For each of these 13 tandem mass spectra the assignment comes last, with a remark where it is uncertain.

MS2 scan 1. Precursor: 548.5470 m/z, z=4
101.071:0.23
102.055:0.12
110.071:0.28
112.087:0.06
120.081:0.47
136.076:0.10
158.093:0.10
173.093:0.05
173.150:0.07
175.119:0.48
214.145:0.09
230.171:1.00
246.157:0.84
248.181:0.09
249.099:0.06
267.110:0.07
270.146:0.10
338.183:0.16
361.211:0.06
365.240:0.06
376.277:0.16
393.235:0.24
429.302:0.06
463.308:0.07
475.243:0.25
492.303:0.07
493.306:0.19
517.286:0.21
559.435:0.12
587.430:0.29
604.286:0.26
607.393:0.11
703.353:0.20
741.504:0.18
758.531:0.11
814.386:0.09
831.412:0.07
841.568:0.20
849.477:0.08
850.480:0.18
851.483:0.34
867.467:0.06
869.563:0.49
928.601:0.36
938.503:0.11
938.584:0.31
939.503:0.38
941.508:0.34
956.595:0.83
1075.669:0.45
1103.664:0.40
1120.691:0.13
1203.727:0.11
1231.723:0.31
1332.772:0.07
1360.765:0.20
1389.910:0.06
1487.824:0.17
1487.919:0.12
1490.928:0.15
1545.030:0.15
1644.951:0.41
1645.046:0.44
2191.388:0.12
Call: [TMT6plex]-K[TMT6plex]PGQSFQEQVEHYR 99%
Error: +0.1 ppm
Explained intensity: 58%
Annotated peaks: 175.119 (y1) | 338.183 (y2) | 475.243 (y3) | 604.286 (y4) | 703.353 (y5) | 831.412 (y6) | 587.430 (b1) | 741.504 (b3) | 869.563 (b4) | 956.595 (b5) | 1103.664 (b6) | 1231.723 (b7) | 1360.765 (b8) | 158.093 (y1-NH3) | 814.386 (y6-NH3) | 938.584 (b5-H2O) | 559.435 (a1) | 841.568 (a4) | 928.601 (a5) | 1075.669 (a6) | 1203.727 (a7) | 1332.772 (a8) | 101.071 (Q immonium) | 102.055 (E immonium) | 110.071 (H immonium) | 112.087 (R-NH3 immonium) | 120.081 (F immonium) | 136.076 (Y immonium) | 230.171 (tag ion)

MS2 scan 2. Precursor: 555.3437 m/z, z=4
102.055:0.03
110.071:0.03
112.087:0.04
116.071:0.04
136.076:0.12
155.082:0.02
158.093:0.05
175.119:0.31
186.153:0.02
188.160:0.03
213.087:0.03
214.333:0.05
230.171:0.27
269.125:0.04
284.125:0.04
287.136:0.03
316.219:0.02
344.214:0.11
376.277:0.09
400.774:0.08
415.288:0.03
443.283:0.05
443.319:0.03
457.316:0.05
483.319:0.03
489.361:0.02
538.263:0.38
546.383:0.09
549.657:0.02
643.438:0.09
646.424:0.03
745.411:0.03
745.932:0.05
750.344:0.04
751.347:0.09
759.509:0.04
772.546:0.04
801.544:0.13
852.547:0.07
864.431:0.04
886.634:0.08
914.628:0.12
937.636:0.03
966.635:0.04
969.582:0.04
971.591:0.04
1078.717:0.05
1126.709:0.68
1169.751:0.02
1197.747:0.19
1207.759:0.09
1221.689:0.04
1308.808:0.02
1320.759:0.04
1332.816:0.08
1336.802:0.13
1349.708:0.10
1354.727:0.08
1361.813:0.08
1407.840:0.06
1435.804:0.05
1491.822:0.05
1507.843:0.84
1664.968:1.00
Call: [TMT6plex]-HQK[TMT6plex]IIEEAPAPGIK[TMT6plex] 90%
Error: +0.1 ppm
Explained intensity: 16%
Annotated peaks: 376.277 (y1) | 489.361 (y2) | 546.383 (y3) | 643.438 (y4) | 852.547 (b3) | 483.319 (b4++) | 1078.717 (b5) | 1207.759 (b6) | 1336.802 (b7) | 1407.840 (b8) | 1308.808 (a7) | 102.055 (E immonium) | 110.071 (H immonium) | 230.171 (tag ion)

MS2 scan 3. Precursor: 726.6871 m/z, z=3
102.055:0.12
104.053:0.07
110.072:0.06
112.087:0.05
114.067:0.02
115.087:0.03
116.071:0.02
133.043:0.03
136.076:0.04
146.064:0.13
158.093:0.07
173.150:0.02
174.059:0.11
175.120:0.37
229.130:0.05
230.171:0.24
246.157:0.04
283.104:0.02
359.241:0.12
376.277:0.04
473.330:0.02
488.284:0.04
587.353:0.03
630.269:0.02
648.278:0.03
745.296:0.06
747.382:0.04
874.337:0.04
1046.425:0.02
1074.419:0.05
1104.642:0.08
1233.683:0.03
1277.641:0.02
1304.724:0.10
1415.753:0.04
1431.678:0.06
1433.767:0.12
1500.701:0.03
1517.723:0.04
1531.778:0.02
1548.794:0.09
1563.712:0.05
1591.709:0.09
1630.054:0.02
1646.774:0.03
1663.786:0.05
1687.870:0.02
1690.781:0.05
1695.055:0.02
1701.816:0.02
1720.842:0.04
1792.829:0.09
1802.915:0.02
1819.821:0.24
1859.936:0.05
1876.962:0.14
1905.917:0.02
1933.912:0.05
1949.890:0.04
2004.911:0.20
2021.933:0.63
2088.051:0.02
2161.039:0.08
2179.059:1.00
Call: [Acetyl]-MEGNRDEAEK[TMT6plex]C[Carbamidomethyl]VEIAR 99%
Error: -0.6 ppm
Explained intensity: 48%
Annotated peaks: 175.120 (y1) | 246.157 (y2) | 359.241 (y3) | 488.284 (y4) | 587.353 (y5) | 747.382 (y6) | 1104.642 (y7) | 1233.683 (y8) | 1304.724 (y9) | 1433.767 (y10) | 1548.794 (y11) | 174.059 (b1) | 630.269 (b5) | 745.296 (b6) | 874.337 (b7) | 1074.419 (b9) | 1431.678 (b10) | 1591.709 (b11) | 1690.781 (b12) | 1819.821 (b13) | 158.093 (y1-NH3) | 229.130 (y2-NH3) | 1415.753 (y10-H2O) | 1531.778 (y11-NH3) | 1687.870 (y12-NH3) | 146.064 (a1) | 1046.425 (a9) | 1563.712 (a11) | 102.055 (E immonium) | 104.053 (M immonium) | 112.087 (R-NH3 immonium) | 133.043 (C(cam) immonium) | 230.171 (tag ion)

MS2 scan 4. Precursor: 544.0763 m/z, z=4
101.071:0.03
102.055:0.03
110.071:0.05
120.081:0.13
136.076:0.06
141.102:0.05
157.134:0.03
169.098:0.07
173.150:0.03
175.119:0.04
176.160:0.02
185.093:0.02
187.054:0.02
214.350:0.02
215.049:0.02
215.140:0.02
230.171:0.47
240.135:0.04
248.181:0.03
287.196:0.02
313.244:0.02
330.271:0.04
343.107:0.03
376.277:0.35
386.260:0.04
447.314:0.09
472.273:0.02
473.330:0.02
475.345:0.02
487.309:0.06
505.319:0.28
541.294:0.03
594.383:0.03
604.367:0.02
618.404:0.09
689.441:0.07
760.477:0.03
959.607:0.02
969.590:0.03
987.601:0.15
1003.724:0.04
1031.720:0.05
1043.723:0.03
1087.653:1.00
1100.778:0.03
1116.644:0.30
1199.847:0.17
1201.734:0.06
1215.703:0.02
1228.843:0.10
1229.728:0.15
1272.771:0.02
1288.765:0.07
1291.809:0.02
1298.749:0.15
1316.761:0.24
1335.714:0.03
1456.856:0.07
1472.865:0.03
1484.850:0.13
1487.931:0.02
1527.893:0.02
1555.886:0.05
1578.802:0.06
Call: [TMT6plex]-GQGSAK[TMT6plex]ELSPAALEK[TMT6plex] 99%
Error: +1.8 ppm
Explained intensity: 53%
Annotated peaks: 376.277 (y1) | 505.319 (y2) | 618.404 (y3) | 689.441 (y4) | 760.477 (y5) | 472.273 (b3) | 987.601 (b6) | 1116.644 (b7) | 1229.728 (b8) | 1316.761 (b9) | 1484.850 (b11) | 1555.886 (b12) | 487.309 (y2-H2O) | 541.294 (b4-H2O) | 969.590 (b6-H2O) | 1298.749 (b9-H2O) | 959.607 (a6) | 1201.734 (a8) | 1288.765 (a9) | 1456.856 (a11) | 1527.893 (a12) | 240.135 (internal-PAA) | 101.071 (Q immonium) | 102.055 (E immonium) | 230.171 (tag ion)

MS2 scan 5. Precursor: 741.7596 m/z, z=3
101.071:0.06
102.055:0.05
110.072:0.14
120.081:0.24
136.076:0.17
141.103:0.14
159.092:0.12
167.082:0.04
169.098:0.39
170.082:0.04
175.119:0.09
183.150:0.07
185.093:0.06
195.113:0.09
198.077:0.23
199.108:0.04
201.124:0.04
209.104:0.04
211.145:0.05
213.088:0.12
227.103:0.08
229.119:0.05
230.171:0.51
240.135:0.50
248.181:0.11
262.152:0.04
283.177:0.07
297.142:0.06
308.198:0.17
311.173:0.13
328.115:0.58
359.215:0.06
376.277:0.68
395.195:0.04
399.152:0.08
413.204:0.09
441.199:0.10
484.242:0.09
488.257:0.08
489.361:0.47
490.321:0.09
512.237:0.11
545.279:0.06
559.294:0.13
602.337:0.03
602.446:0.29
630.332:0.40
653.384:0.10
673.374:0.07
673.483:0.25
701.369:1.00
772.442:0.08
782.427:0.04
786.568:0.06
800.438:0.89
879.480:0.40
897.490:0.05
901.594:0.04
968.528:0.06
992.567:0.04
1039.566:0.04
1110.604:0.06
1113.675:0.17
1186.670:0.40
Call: [TMT6plex]-EEAAAVPAAAPDDLALLK[TMT6plex] 99%
Error: +0.3 ppm
Explained intensity: 74%
Annotated peaks: 376.277 (y1) | 489.361 (y2) | 602.446 (y3) | 673.483 (y4) | 786.568 (y5) | 901.594 (y6) | 1113.675 (y8) | 359.215 (b1) | 488.257 (b2) | 559.294 (b3) | 630.332 (b4) | 701.369 (b5) | 800.438 (b6) | 897.490 (b7) | 968.528 (b8) | 1039.566 (b9) | 1110.604 (b10) | 782.427 (b6-H2O) | 879.480 (b7-H2O) | 602.337 (a4) | 673.374 (a5) | 772.442 (a6) | 141.103 (internal-PA-CO) | 169.098 (internal-PA) | 185.093 (internal-PD-CO) | 201.124 (internal-DL-CO) | 213.088 (internal-PD) | 229.119 (internal-DL) | 240.135 (internal-PAA) | 311.173 (internal-PAAA) | 328.115 (internal-PDD) | 399.152 (internal-APDD) | 441.199 (internal-PDDL) | 512.237 (internal-PDDLA) | 102.055 (E immonium) | 230.171 (tag ion)

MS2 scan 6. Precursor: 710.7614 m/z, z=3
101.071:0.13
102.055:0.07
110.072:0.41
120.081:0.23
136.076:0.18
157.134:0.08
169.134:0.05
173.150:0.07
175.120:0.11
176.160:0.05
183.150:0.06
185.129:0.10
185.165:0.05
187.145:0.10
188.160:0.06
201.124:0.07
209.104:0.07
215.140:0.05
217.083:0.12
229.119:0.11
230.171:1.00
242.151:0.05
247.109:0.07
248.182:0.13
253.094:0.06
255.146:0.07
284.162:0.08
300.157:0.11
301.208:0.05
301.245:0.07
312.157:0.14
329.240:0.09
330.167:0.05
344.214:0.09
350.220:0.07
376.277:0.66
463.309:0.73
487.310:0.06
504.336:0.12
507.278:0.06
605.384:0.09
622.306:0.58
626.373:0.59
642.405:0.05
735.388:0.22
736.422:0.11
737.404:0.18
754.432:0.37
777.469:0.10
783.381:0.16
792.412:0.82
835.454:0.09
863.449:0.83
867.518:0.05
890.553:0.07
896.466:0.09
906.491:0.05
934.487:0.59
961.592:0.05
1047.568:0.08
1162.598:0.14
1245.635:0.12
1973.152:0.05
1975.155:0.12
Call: [TMT6plex]-VLEATK[TMT6plex]LLSNTVMPR 60%
Annotated peaks: 175.120 (y1) | 329.240 (b1) | 642.405 (b4) | 255.146 (y2-NH3) | 507.278 (y9-NH3++) | 736.422 (y11-NH3++) | 301.245 (a1) | 102.055 (E immonium) | 230.171 (tag ion)

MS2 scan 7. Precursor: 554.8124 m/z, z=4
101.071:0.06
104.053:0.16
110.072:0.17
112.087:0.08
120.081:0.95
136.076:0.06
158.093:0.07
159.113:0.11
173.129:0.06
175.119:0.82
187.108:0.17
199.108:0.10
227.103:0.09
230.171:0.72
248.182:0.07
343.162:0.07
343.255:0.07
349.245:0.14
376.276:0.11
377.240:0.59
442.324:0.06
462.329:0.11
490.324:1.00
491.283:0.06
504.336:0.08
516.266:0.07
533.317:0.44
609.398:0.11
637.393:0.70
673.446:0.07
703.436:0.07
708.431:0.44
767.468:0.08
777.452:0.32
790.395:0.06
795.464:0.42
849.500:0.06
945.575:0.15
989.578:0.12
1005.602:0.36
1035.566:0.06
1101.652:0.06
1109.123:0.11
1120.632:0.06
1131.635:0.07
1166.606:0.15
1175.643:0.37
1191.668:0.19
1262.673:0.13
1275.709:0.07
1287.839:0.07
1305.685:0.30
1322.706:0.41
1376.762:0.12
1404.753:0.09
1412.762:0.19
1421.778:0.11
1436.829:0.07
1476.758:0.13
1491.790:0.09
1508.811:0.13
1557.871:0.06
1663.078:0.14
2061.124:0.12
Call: [TMT6plex]-FLFASVMADK[TMT6plex]DTTRR 99%
Error: +0.7 ppm
Explained intensity: 72%
Annotated peaks: 175.119 (y1) | 533.317 (y4) | 1005.602 (y6) | 1120.632 (y7) | 1191.668 (y8) | 1322.706 (y9) | 1421.778 (y10) | 1508.811 (y11) | 377.240 (b1) | 490.324 (b2) | 637.393 (b3) | 708.431 (b4) | 795.464 (b5) | 158.093 (y1-NH3) | 1305.685 (y9-NH3) | 1404.753 (y10-NH3) | 1491.790 (y11-NH3) | 777.452 (b5-H2O) | 349.245 (a1) | 462.329 (a2) | 609.398 (a3) | 767.468 (a5) | 159.113 (internal-SV-CO) | 187.108 (internal-SV) | 104.053 (M immonium) | 112.087 (R-NH3 immonium) | 120.081 (F immonium) | 230.171 (tag ion)

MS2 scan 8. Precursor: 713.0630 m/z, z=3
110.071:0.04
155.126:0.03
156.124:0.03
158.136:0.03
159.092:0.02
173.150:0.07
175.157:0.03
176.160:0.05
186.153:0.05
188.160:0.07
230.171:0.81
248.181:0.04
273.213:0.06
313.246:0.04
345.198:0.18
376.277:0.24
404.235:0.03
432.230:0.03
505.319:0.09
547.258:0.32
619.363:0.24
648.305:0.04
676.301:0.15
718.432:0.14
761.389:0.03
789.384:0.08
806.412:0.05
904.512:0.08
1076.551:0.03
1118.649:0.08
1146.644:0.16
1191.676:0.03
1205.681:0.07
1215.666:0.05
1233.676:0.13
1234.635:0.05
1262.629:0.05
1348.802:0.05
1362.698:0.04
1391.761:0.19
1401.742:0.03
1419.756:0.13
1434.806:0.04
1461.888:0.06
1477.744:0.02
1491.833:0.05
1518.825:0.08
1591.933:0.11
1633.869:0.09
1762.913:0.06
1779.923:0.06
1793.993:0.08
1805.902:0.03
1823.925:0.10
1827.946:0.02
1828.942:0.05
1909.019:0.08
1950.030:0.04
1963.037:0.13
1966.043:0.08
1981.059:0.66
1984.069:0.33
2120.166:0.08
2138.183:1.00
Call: [TMT6plex]-DSDELK[TMT6plex]SWVNEK[TMT6plex] 99%
Error: +0.0 ppm
Explained intensity: 47%
Annotated peaks: 376.277 (y1) | 505.319 (y2) | 619.363 (y3) | 718.432 (y4) | 904.512 (y5) | 1348.802 (y7) | 1461.888 (y8) | 345.198 (b1) | 432.230 (b2) | 547.258 (b3) | 676.301 (b4) | 789.384 (b5) | 1146.644 (b6) | 1233.676 (b7) | 1419.756 (b8) | 1518.825 (b9) | 1215.666 (b7-H2O) | 1401.742 (b8-H2O) | 404.235 (a2) | 648.305 (a4) | 761.389 (a5) | 1118.649 (a6) | 1205.681 (a7) | 1391.761 (a8) | 159.092 (W immonium) | 230.171 (tag ion)

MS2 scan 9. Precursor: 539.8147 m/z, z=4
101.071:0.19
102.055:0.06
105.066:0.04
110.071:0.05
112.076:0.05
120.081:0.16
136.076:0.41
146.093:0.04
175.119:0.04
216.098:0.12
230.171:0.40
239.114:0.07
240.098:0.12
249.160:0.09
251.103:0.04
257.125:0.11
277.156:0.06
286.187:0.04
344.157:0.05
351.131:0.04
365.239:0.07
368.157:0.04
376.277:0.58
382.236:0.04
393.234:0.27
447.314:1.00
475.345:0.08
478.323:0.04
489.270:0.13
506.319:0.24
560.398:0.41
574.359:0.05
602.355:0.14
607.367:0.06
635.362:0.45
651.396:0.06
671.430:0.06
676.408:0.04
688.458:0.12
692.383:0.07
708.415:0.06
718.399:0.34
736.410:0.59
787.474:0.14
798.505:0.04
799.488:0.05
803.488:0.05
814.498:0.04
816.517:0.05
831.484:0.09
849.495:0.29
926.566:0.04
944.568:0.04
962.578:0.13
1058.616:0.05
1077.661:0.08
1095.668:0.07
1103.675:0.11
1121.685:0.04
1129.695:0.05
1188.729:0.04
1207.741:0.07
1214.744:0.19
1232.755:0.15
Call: [TMT6plex]-YLETLLYSQQQLAK[TMT6plex] 99%
Error: +0.1 ppm
Explained intensity: 72%
Annotated peaks: 376.277 (y1) | 447.314 (y2) | 560.398 (y3) | 688.458 (y4) | 816.517 (y5) | 944.568 (y6) | 393.234 (b1) | 506.319 (b2) | 635.362 (b3) | 736.410 (b4) | 849.495 (b5) | 962.578 (b6) | 671.430 (y4-NH3) | 799.488 (y5-NH3) | 718.399 (b4-H2O) | 831.484 (b5-H2O) | 365.239 (a1) | 478.323 (a2) | 607.367 (a3) | 708.415 (a4) | 216.098 (internal-SQ) | 249.160 (internal-LY-CO) | 251.103 (internal-YS) | 257.125 (internal-QQ) | 277.156 (internal-LY) | 344.157 (internal-SQQ) | 101.071 (Q immonium) | 102.055 (E immonium) | 136.076 (Y immonium) | 230.171 (tag ion)

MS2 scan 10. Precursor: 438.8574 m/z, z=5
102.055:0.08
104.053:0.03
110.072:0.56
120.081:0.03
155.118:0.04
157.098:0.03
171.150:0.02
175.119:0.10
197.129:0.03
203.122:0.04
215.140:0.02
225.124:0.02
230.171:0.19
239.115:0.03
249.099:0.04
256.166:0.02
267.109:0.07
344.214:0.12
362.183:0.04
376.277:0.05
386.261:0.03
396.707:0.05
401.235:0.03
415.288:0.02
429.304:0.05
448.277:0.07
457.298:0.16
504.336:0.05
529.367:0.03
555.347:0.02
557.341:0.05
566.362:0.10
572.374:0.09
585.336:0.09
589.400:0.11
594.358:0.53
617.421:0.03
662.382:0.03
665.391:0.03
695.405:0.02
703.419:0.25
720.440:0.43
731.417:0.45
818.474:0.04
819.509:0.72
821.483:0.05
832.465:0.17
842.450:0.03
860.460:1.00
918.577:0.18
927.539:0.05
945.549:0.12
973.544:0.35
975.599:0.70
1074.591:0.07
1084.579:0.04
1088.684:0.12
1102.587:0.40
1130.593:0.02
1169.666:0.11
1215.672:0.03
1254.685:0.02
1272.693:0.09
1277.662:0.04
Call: [TMT6plex]-NLHHELELGVVMGK[TMT6plex]R 99%
Error: -0.1 ppm
Explained intensity: 87%
Annotated peaks: 175.119 (y1) | 589.400 (y3) | 720.440 (y4) | 819.509 (y5) | 918.577 (y6) | 975.599 (y7) | 1088.684 (y8) | 344.214 (b1) | 457.298 (b2) | 594.358 (b3) | 731.417 (b4) | 860.460 (b5) | 973.544 (b6) | 1102.587 (b7) | 1215.672 (b8) | 1272.693 (b9) | 572.374 (y3-NH3) | 703.419 (y4-NH3) | 842.450 (b5-H2O) | 1084.579 (b7-H2O) | 1254.685 (b9-H2O) | 429.304 (a2) | 566.362 (a3) | 832.465 (a5) | 945.549 (a6) | 1074.591 (a7) | 157.098 (internal-GV) | 239.115 (internal-HE-CO) | 249.099 (internal-HE-H2O) | 256.166 (internal-GVV) | 267.109 (internal-HE) | 415.288 (internal-GK[TMT6plex]) | 102.055 (E immonium) | 104.053 (M immonium) | 110.072 (H immonium) | 230.171 (tag ion)

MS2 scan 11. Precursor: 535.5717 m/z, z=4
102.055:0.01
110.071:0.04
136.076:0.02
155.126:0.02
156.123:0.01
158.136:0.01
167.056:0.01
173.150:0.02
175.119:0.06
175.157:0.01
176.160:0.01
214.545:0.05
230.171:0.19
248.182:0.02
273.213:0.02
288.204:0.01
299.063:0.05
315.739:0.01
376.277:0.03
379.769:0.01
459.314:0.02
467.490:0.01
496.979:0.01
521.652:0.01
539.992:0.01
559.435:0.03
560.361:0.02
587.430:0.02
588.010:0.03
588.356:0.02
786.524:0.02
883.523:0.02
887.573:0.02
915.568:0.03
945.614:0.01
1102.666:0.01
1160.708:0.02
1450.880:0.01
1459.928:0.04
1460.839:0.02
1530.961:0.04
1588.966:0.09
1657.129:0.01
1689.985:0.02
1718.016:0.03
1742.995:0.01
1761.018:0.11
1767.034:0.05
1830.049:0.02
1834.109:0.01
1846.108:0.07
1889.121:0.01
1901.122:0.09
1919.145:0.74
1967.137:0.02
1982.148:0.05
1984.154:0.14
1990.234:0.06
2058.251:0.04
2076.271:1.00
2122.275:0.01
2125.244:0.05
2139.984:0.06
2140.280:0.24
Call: [TMT6plex]-K[TMT6plex]AQESQK[TMT6plex]EM[Oxidation]K[TMT6plex] 90%
Error: +1.7 ppm
Explained intensity: 10%
Annotated peaks: 376.277 (y1) | 587.430 (b1) | 786.524 (b3) | 915.568 (b4) | 459.314 (y2-CH4SO) | 588.356 (y3-CH4SO) | 945.614 (y4-CH4SO) | 1160.708 (y6-CH4SO) | 559.435 (a1) | 887.573 (a4) | 102.055 (E immonium) | 230.171 (tag ion)

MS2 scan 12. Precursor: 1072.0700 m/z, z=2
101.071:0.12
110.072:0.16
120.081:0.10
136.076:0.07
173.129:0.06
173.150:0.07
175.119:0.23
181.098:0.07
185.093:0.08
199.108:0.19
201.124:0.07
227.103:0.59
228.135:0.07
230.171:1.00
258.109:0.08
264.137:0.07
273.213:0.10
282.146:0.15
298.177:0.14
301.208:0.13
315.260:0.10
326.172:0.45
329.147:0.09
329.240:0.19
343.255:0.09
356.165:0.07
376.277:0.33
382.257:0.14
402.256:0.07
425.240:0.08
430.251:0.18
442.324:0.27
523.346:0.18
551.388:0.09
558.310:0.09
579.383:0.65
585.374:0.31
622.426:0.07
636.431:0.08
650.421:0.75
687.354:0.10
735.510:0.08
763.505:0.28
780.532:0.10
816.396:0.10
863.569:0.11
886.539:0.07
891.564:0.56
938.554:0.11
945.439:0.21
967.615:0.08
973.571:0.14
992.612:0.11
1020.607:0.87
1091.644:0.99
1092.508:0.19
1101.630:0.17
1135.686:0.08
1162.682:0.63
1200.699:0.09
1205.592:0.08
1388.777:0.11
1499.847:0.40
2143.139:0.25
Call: [TMT6plex]-AEQEEEFISNTLFK[TMT6plex] 90%
Error: +0.2 ppm
Explained intensity: 25%
Annotated peaks: 376.277 (y1) | 523.346 (y2) | 636.431 (y3) | 938.554 (y6) | 301.208 (b1) | 430.251 (b2) | 558.310 (b3) | 687.354 (b4) | 816.396 (b5) | 945.439 (b6) | 1092.508 (b7) | 1205.592 (b8) | 273.213 (a1) | 402.256 (a2) | 2143.139 (precursor) | 101.071 (Q immonium) | 120.081 (F immonium) | 230.171 (tag ion)

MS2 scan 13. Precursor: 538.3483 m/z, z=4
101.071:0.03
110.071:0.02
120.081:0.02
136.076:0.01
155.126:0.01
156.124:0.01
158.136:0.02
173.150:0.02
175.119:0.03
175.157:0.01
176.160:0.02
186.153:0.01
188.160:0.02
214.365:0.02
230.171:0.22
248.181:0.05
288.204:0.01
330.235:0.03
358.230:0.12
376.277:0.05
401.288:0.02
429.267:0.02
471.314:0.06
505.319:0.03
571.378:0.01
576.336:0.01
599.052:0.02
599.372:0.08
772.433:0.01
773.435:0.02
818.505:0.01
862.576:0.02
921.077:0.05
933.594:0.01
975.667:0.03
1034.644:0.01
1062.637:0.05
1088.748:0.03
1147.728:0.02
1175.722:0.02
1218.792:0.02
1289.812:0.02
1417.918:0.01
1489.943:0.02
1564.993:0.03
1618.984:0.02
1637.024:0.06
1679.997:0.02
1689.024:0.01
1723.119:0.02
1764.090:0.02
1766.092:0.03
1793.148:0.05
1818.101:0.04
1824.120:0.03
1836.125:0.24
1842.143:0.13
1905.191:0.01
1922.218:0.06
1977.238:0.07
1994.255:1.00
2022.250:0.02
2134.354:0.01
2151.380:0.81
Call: [TMT6plex]-QAFK[TMT6plex]ELLK[TMT6plex]EK[TMT6plex] 90%
Error: -0.2 ppm
Explained intensity: 19%
Annotated peaks: 376.277 (y1) | 505.319 (y2) | 862.576 (y3) | 975.667 (y4) | 1088.748 (y5) | 1793.148 (y9) | 358.230 (b1) | 429.267 (b2) | 576.336 (b3) | 933.594 (b4) | 1062.637 (b5) | 1175.722 (b6) | 330.235 (a1) | 1034.644 (a5) | 1147.728 (a6) | 101.071 (Q immonium) | 120.081 (F immonium) | 230.171 (tag ion)

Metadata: Taxon: Homo sapiens. The proteins underwent trypsin digestion. Instrument used: Q Exactive HF-X. The software merged each recognised isotope cluster into one peak at charge 1.